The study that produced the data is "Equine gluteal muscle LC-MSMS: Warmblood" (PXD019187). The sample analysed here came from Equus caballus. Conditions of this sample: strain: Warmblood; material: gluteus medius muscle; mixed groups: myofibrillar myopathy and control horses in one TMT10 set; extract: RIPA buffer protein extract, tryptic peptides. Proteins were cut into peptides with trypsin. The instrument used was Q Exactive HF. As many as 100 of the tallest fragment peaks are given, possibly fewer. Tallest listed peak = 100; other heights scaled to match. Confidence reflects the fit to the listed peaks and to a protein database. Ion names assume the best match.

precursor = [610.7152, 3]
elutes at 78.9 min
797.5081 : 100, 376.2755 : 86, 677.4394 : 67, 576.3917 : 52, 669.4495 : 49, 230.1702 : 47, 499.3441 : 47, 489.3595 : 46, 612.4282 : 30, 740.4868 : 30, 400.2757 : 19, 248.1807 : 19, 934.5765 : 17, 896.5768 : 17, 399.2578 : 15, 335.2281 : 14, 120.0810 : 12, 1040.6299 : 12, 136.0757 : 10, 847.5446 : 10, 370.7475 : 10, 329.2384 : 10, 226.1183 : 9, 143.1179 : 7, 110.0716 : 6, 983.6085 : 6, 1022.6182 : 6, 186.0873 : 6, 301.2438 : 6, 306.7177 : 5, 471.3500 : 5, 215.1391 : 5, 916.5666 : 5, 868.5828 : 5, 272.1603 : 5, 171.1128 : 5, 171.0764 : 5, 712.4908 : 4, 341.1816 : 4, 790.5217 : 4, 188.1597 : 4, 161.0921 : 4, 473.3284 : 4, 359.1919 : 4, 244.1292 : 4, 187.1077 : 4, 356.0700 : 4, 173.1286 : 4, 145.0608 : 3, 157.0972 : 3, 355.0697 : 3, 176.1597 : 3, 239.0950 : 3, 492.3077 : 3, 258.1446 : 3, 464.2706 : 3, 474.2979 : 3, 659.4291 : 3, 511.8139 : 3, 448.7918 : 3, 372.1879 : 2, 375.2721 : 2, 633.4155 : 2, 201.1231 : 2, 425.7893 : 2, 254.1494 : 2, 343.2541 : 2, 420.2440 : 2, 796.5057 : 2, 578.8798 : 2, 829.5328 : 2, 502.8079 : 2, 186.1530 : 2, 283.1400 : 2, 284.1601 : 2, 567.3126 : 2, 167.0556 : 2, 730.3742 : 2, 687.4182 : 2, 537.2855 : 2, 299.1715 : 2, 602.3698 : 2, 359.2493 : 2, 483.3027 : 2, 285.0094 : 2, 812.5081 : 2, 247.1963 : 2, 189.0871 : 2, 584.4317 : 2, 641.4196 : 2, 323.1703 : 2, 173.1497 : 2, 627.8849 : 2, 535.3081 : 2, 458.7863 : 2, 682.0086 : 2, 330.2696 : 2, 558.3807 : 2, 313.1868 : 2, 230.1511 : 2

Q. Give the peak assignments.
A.
376.2755	y1 +K[TMT6plex]
489.3595	y2 +L
576.3917	y3 +S
677.4394	y4 +T
790.5217	y5 +L
847.5446	y6 +G
934.5765	y7 +S
329.2384	b1 +[TMT6plex]-V
400.2757	b2 +A
499.3441	b3 +V
612.4282	b4 +I
669.4495	b5 +G
740.4868	b6 +A
797.5081	b7 +G
896.5768	b8 +V
983.6085	b9 +S
1040.6299	b10 +G
359.2493	y1-NH3
558.3807	y3-H2O
659.4291	y4-H2O
829.5328	y6-H2O
916.5666	y7-H2O
458.7863	y7-H2O²⁺
1022.6182	b10-H2O
301.2438	a1
471.3500	a3
584.4317	a4
712.4908	a6
868.5828	a8
143.1179	int AV-CO
145.0608	int SG
157.0972	int GV
161.0921	int TS-CO
171.0764	int TS-H2O
171.1128	int AV
173.1286	int SL-CO
186.0873	int GAG
187.1077	int VS
189.0871	int TS
201.1231	int SL
215.1391	int LT
226.1183	int GVS-H2O
244.1292	int GVS
254.1494	int GLT-H2O
258.1446	int SGL
272.1603	int GLT
299.1715	int IGAG
359.1919	int SGLT
230.1702	cleaved tag

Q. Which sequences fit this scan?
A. [TMT6plex]-VAVIGAGVSGLTSLK[TMT6plex], probability 0.99

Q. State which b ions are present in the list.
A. b1, b2, b3, b4, b5, b6, b7, b8, b9 and b10.

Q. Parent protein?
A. Flavin-containing monooxygenase (FMO1, F6T988), residues 5 to 19.